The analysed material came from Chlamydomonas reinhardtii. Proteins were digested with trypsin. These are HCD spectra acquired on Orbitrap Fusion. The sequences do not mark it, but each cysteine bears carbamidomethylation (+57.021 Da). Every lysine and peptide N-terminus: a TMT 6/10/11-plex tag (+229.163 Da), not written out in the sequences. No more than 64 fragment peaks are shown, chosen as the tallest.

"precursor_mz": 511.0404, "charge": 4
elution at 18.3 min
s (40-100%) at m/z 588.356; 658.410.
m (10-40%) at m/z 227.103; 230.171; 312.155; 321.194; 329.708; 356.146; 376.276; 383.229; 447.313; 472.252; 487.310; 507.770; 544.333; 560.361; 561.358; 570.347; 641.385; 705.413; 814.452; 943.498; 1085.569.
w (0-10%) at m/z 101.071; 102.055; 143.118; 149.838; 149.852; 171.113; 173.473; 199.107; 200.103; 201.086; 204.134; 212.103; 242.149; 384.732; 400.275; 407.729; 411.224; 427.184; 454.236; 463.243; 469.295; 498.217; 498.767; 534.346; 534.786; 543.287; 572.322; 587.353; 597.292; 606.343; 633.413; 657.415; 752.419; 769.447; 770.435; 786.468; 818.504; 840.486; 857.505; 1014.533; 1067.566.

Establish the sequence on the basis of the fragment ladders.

Precursor m/z 511.0404 at 4+ works out to 2040.132 Da neutral mass.

y ladder as read from the C-terminus, with water plus a proton (19.018) as the base:
y1 376.276: +357.258 = K(+229.16)
y2 447.313: +71.037 = A
y3 561.358: +114.045 = N
y4 658.410: +97.052 = P
y5 786.468: +128.058 = Q
y6 857.505: +71.037 = A
Subtracting the last y ion from MH+: 1183.63 = residues not identified by this step

We read the b series from the N-terminus, starting from a proton (1.007):
b2 400.275: +399.268 = possibly A + V, or G + L/I, after taking off the terminal +229.16
b3 487.310: +87.035 = S
b4 588.356: +101.046 = T
b6 814.452: +226.096 = possibly E + P
b7 943.498: +129.046 = E
b8 1014.533: +71.035 = A
b9 1085.569: +71.036 = A

Joining the ladders at b 1085.569 and y 857.505: 99.07 = V

Result: <399.268>ST<226.096>EAAVAQPNAK, incomplete where a mass is shown.

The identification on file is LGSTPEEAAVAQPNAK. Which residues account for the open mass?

[TMT6plex]-LG accounts for the 399.268 gap (calc. 399.268).
PE accounts for the 226.096 gap (calc. 226.095).
The peptide's calculated mass is 2040.126 Da.

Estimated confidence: 0.99
Peak annotations: y1 376.276 | y2 447.313 | y3 561.358 | y4 658.410 | y4^2 329.708 | y5 786.468 | y6 857.505 | y14^4 411.224 | b2 400.275 | b3 487.310 | b4 588.356 | b6 814.452 | b7 943.498 | b8 1014.533 | b9 1085.569 | y3-17 544.333 | y4-17 641.385 | y4-17^2 321.194 | y5-17 769.447 | y6-17 840.486 | b3-18 469.295 | b4-18 570.347 | b9-18 1067.566 | a4 560.361 | int(AV-28) 143.118 | int(AV) 171.113 | int(TP) 199.107 | int(AQ) 200.103 | int(EA) 201.086 | int(PN) 212.103 | int(PE) 227.103 | int(AAV) 242.149 | int(PEE) 356.146 | int(PEEA) 427.184 | int(PEEAA) 498.217 | int(PEEAAV) 597.292 | immonium Q 101.071 | immonium E 102.055 | whole tag 230.171